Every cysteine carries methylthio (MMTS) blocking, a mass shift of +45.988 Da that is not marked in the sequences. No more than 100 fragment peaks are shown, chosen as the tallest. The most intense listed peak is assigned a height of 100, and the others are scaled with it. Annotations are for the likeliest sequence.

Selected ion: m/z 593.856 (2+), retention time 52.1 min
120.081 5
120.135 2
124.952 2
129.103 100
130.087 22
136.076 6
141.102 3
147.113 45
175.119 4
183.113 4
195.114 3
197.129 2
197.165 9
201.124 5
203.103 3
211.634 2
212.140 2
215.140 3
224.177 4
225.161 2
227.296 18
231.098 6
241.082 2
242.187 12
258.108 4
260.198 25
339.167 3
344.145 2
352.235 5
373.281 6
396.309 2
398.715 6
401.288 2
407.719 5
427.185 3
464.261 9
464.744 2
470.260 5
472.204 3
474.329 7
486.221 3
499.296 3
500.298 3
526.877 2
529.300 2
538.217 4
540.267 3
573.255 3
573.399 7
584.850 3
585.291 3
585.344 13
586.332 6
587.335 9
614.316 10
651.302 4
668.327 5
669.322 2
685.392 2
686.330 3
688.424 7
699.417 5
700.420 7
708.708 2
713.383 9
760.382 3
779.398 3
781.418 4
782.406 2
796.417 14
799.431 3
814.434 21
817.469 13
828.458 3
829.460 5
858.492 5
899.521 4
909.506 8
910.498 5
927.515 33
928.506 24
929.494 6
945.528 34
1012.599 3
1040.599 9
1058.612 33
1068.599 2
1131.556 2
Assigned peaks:
- 147.113: y1 +K
- 260.198: y2 +L
- 373.281: y3 +L
- 474.329: y4 +T
- 573.399: y5 +V
- 688.424: y6 +D
- 817.469: y7 +E
- 945.528: y8 +Q
- 1058.612: y9 +L
- 242.187: b2 +KL
- 614.316: b5 +QED
- 713.383: b6 +V
- 814.434: b7 +T
- 407.719: b7++
- 927.515: b8 +L
- 464.261: b8++
- 1040.599: b9 +L
- 129.103: y1-H2O
- 130.087: y1-NH3
- 928.506: y8-NH3
- 224.177: b2-H2O
- 225.161: b2-NH3
- 352.235: b3-H2O
- 796.417: b7-H2O
- 398.715: b7-H2O++
- 909.506: b8-H2O
- 910.498: b8-NH3
- 685.392: a6
- 899.521: a8
- 584.850: parent-H2O++
- 585.344: parent-NH3++
- 183.113: int. VT-H2O
- 197.129: int. TL-H2O
- 201.124: int. VT
- 215.140: int. TL
- 258.108: int. QE
- 344.145: int. EDV
- 472.204: int. QEDV
- 486.221: int. LQED
Assignment: KLQEDVTLLK
Confidence: very high
Molecular formula: C53H95N13O17
Theoretical neutral mass: 1185.6969 Da
Bonds covered: 9 of 9
Measured neutral mass: 1185.697 Da

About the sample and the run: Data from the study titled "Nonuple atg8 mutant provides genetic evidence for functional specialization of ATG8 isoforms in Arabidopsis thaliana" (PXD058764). Sample from Arabidopsis thaliana. Sample details: strain: Col-0; material: seedlings, 7-day-old; extract: streptavidin pull-down of biotinylated proteins, on-bead trypsin digest. The proteins underwent trypsin digestion. Acquisition details: instrument Orbitrap Exploris 480, fragmentation HCD.